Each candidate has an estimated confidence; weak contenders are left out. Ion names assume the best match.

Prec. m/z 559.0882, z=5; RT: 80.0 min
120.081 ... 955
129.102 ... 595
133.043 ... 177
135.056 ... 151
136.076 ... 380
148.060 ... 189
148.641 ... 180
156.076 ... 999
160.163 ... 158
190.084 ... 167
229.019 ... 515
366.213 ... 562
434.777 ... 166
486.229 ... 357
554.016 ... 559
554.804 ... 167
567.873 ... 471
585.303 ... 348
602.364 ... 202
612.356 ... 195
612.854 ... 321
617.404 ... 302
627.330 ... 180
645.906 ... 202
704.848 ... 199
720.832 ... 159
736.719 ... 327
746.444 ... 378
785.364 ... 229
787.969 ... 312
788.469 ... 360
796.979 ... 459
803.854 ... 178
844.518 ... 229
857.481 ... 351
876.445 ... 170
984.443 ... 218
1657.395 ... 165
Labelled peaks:
ion	m/z
y1 +H	156.076
y3 +PI	366.213
y11(2+)	612.356
b5	486.229
b6 +V	585.303
b13(2+)	704.848
b20(3+)	736.719
Imm-F	120.081
Imm-C(cam)	133.043
Imm-Y	136.076
Assignment: KNDGAVAGTRYFQC(+57.02)PPKFGLFAPIH
Confidence in the match: high, 90%
PTMs: carbamidomethylation on C14
Precursor mass error: -0.6 ppm
Intensity explained: 37%
Cleavages seen: 7 of 24
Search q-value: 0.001
Protein match: CAP-Gly domain-containing linker protein 2 (CLIP2, Q9UDT6)
Protein positions: 259-283
Protein's organism: Homo sapiens

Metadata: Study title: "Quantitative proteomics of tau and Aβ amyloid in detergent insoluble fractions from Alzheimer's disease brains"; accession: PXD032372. The sample analysed here came from Homo sapiens. Sample conditions: material: frontal cortex; clinical group: Alzheimer's disease. Proteolysis: Lys-N. MS2 spectra: HCD, acquired on Orbitrap Eclipse.